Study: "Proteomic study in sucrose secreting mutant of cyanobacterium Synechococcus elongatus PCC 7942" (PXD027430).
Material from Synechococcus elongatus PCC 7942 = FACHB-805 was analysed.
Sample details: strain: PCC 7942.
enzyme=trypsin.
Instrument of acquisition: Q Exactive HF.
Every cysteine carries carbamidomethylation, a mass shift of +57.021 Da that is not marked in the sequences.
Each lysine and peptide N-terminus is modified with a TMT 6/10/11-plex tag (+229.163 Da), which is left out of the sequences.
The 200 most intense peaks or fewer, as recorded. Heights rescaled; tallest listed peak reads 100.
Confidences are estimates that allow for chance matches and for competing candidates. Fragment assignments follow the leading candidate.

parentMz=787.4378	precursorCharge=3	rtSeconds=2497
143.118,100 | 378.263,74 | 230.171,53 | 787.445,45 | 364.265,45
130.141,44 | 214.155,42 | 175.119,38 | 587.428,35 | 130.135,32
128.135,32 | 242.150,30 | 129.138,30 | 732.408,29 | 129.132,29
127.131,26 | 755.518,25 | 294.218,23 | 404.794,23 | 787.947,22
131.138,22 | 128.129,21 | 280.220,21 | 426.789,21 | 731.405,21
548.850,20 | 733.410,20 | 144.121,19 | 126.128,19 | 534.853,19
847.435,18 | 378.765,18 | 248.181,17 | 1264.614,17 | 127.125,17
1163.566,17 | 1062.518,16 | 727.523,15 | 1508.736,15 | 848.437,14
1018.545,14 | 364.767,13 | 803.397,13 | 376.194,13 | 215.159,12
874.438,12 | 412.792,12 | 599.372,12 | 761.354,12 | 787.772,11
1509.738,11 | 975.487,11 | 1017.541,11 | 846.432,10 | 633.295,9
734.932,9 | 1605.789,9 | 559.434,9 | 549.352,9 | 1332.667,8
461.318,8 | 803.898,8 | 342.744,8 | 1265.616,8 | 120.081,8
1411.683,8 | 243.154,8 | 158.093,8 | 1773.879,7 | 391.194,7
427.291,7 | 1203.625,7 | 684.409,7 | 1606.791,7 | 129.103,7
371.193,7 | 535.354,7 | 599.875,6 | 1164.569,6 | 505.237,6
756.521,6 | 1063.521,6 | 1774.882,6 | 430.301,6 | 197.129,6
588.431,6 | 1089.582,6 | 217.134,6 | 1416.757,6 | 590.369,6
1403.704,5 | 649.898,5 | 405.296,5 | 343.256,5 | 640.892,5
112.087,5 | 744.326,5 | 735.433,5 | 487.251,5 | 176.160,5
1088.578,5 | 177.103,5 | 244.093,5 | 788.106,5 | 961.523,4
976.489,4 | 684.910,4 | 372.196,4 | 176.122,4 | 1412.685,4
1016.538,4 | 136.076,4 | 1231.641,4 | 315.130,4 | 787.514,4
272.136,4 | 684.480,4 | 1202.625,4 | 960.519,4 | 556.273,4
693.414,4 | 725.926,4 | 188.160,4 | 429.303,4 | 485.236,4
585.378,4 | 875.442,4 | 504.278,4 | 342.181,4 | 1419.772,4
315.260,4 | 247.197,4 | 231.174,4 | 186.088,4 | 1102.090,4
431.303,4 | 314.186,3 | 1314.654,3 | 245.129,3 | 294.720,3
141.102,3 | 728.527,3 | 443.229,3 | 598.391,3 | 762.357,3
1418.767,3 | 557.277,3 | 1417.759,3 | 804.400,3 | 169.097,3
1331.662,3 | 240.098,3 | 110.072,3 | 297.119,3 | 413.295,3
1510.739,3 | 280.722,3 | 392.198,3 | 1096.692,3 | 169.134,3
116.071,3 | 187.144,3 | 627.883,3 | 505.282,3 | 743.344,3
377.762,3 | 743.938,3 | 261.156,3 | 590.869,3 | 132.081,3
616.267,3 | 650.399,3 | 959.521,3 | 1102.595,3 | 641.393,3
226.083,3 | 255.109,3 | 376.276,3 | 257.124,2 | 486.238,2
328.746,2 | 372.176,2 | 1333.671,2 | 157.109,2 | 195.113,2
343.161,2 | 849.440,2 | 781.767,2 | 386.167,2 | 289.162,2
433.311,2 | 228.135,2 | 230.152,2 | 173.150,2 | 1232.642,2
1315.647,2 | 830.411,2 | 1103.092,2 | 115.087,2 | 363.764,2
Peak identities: y1 +R (175.119) | y2 +N (289.162) | y3 +S (376.194) | y4 +E (505.237) | y5 +Q (633.295) | y6 +Q (761.354) | y7 +L (874.438) | y8 +T (975.487) | y9 +S (1062.518) | y10 +T (1163.566) | y11 +T (1264.614) | y12 +F (1411.683) | y13 +P (1508.736) | y14 +P (1605.789) | y14^2 (803.397) | y16 +PA (1773.879) | b1 +K (587.428) | b1^2 (294.218) | b2 +P (684.480) | b2^2 (342.744) | b3 +A (755.518) | b3^2 (378.263) | b4^2 +P (426.789) | b6 +PF (1096.692) | b6^2 (548.850) | b7^2 +T (599.372) | b8^2 +T (649.898) | b9^2 +S (693.414) | b10^2 +T (743.938) | y1-H2O (157.109) | y1-NH3 (158.093) | y2-NH3 (272.136) | y5-NH3 (616.267) | y6-H2O (743.344) | y6-NH3 (744.326) | y6-H2O^2 (372.176) | y15-NH3^2 (830.411) | b7-H2O^2 (590.369) | b8-H2O^2 (640.892) | b9-H2O^2 (684.409) | b10-H2O^2 (734.932) | a1 (559.434) | a3 (727.523) | parent-NH3^3 (781.767) | int. PA-CO (141.102) | int. PA (169.097) | int. PP (195.113) | int. LQ-CO (214.155) | int. PF-CO (217.134) | int. LQ (242.150) | int. PF (245.129) | int. QQ (257.124) | int. PPF (342.181) | int. QQE (386.167) | int. PPFT (443.229) | immonium R-NH3 (112.087) | immonium F (120.081) | whole tag (230.171) | reporter ion (126.128) | reporter ion (127.125) | reporter ion (127.131) | reporter ion (128.129) | reporter ion (128.135) | reporter ion (129.132) | reporter ion (129.138) | reporter ion (130.135) | reporter ion (130.141) | reporter ion (131.138) | y1 13C (176.122) | int. LQ-CO 13C (215.159) | whole tag 13C (231.174) | int. LQ 13C (243.154) | b1^2 13C (294.720) | b3^2 13C (378.765) | b4^2 13C (427.291) | b6^2 13C (549.352) | b1 13C (588.431) | b7-H2O^2 13C (590.869) | b7^2 13C (599.875) | b8-H2O^2 13C (641.393) | b8^2 13C (650.399) | b9-H2O^2 13C (684.910) | a3 13C (728.527) | b10-H2O^2 13C (735.433) | b3 13C (756.521) | y6 13C (762.357) | y14^2 13C (803.898) | y14^2 13C2 (804.400) | y7 13C (875.442) | y8 13C (976.489) | y9 13C (1063.521) | y10 13C (1164.569) | y11 13C (1265.616) | y12 13C (1412.685) | y13 13C (1509.738) | y13 13C2 (1510.739) | y14 13C (1606.791) | y16 13C (1774.882)
Top candidate: KPAPPFTTSTLQQESNR
Estimated probability: 99%
Competing matches: none in contention
PTMs: only the fixed ones
Molecular formula: C98[13C]8H172N26[15N]2O32
Theoretical neutral mass: 2359.2902 Da
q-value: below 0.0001
From protein: DNA topoisomerase 1 (topA, P34185)
Measured neutral mass: 2359.292 Da
Residues the ladder does not order: none